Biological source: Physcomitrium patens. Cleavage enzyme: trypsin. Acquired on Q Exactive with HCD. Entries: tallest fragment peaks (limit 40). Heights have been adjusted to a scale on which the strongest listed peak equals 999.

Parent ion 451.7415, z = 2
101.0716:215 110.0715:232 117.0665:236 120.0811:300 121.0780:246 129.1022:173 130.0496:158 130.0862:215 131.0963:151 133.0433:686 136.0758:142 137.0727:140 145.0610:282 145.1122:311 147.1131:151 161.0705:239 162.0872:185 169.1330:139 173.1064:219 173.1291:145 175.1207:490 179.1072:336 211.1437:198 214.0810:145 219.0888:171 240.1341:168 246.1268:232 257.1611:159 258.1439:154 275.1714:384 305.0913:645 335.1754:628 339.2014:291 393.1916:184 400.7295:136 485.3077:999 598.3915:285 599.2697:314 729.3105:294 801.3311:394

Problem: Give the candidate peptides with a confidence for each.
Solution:
* SGC(cam)IPLQK: very high, 98%

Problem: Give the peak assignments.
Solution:
101.0716 → Q immonium
117.0665 → a2+
129.1022 → y1-H2O+
130.0862 → y1-NH3+
133.0433 → C(cam) immonium
145.0610 → b2+
147.1131 → y1+
257.1611 → y2-H2O+
258.1439 → y2-NH3+
275.1714 → y2+
305.0913 → b3+
339.2014 → internal-PLQ
485.3077 → y4+
598.3915 → y5+